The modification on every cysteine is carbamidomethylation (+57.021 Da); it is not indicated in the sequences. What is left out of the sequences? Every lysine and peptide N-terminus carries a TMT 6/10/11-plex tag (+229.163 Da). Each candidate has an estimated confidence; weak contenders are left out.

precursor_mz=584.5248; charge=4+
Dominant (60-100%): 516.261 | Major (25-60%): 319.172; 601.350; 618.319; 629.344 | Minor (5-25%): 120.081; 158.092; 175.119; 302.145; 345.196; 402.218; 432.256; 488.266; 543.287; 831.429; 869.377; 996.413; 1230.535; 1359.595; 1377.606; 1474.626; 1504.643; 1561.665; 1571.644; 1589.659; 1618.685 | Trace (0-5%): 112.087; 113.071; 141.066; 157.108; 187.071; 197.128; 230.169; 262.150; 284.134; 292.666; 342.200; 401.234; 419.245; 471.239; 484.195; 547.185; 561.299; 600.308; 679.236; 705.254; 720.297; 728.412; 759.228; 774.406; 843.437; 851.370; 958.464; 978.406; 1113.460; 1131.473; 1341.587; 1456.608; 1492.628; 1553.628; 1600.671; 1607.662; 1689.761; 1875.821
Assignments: 112.087 Imm-R-NH3 | 120.081 Imm-F | 157.108 y1-H2O | 158.092 y1-NH3 | 175.119 y1 | 187.071 internal-GE | 230.169 cleaved tag | 262.150 y2 | 302.145 y3-NH3 | 319.172 y3 | 345.196 b1 | 402.218 b2 | 432.256 y4 | 484.195 y10-NH3^2 | 488.266 a3 | 516.261 b3 | 543.287 y5-H2O | 547.185 internal-FVFD(ca) | 561.299 y5 | 600.308 y6-H2O | 601.350 a4 | 618.319 y6 | 629.344 b4 | 728.412 b5 | 774.406 y8 | 831.429 y9 | 843.437 b6 | 958.464 b7 | 1113.460 y11-H2O | 1131.473 y11 | 1230.535 y12 | 1359.595 y13-H2O | 1377.606 y13 | 1474.626 y14-H2O | 1492.628 y14 | 1504.643 b11 | 1561.665 b12 | 1589.659 y15-H2O | 1600.671 b13-H2O | 1607.662 y15 | 1618.685 b13
Best match: DGNLVDDFVFDGGVGEIGSR plus a calcium ion in place of two protons (+37.947 Da), site not determined - 90%
From protein: L-2-hydroxyglutarate dehydrogenase, mitochondrial (v1g172254, A7SMW7) | Position in protein: 405-424 | Neutral mass: 2334.070 Da

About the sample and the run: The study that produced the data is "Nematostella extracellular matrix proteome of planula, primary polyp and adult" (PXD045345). Species of origin: Nematostella vectensis. Experimental condition: material: decellularized mesoglea (extracellular matrix). Peptides were produced with trypsin as the protease. Spectra from Q Exactive.